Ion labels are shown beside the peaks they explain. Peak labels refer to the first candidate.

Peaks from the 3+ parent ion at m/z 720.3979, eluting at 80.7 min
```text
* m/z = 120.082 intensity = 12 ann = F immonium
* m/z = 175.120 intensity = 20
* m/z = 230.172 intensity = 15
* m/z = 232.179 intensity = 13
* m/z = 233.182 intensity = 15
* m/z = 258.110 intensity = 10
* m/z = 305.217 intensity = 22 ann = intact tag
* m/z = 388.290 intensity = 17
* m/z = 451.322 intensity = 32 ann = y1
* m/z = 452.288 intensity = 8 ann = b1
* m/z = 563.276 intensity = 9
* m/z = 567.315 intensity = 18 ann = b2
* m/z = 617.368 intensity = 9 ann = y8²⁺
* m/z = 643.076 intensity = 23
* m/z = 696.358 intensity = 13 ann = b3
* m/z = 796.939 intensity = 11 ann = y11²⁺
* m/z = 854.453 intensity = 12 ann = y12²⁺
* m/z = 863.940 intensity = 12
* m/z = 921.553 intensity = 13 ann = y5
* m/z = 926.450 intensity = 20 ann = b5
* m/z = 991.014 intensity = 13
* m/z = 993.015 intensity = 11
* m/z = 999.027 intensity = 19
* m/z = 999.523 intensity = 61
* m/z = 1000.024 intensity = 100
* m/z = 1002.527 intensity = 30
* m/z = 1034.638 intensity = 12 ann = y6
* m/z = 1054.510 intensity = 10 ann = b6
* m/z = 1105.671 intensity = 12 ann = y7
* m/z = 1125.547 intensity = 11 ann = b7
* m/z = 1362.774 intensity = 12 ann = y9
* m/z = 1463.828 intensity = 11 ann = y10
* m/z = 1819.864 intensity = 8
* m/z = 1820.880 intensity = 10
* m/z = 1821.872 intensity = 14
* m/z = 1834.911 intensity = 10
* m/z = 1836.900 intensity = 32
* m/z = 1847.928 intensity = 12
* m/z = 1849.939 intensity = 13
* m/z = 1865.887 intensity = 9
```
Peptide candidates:
1. (+304.21)-FDETEQALANERK(+304.21), probability 0.99
PTMs: a TMTpro tag on the N-terminus and a TMTpro tag on K13; Molecular formula: C81[13C]14H153N21[15N]4O31; Error: +9.4 ppm; Share of listed intensity explained: 33%; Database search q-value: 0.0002; Source protein: Probable ATP-dependent RNA helicase DDX46 (Ddx46, Q569Z5); Position in protein: 780-792; Protein's organism: Mus musculus

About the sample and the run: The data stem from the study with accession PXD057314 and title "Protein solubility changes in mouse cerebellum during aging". The sample under study is from Mus musculus. The digest was prepared with trypsin. Fragmentation was carried out by HCD, with Orbitrap Exploris 480 as the instrument.